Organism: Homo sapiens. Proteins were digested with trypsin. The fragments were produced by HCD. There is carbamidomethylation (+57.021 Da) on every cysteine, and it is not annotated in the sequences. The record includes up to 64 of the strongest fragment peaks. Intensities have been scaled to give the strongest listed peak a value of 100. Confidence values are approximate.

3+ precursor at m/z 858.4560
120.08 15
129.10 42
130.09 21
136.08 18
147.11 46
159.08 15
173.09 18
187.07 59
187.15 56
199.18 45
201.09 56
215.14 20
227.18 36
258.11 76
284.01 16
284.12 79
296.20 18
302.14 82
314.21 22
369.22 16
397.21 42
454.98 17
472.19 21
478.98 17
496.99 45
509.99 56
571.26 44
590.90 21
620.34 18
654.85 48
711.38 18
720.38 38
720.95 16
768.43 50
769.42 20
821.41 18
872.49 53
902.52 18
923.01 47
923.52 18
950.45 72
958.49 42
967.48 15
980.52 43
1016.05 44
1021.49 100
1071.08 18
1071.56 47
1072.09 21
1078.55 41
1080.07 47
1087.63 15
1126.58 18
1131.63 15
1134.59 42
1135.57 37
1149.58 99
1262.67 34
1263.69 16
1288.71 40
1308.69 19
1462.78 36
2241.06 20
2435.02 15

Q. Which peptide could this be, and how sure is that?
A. AETIQADTPALSLIAETVEDMVKK
Match confidence: very high, 99%

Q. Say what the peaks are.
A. 1149.58 [y10] | 302.14 [b3] | 284.12 [b3-H2O] | 201.09 [b2] | 872.49 [y16²⁺] | 1071.56 [y20-NH3²⁺] | 1080.07 [y20²⁺] | 923.01 [y17²⁺] | 147.11 [y1] | 1016.05 [y19²⁺] | 980.52 [y18²⁺] | 129.10 [y1-H2O] | 397.21 [b4-H2O] | 1078.55 [y9] | 1462.78 [y13] | 1262.67 [y11] | 314.21 [int LSL] | 130.09 [y1-NH3] | 1071.08 [y20-H2O²⁺] | 620.34 [y5] | 296.20 [int LSL-H2O] | 173.09 [a2] | 369.22 [int PALS]

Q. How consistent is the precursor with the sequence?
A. Calculated m/z: 858.4508; error: +6.1 ppm.

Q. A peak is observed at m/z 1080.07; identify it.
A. At m/z 1080.07 the ion is y20²⁺, which denotes the last 20 residues (QADTPALSLIAETVEDMVKK), charge 2+.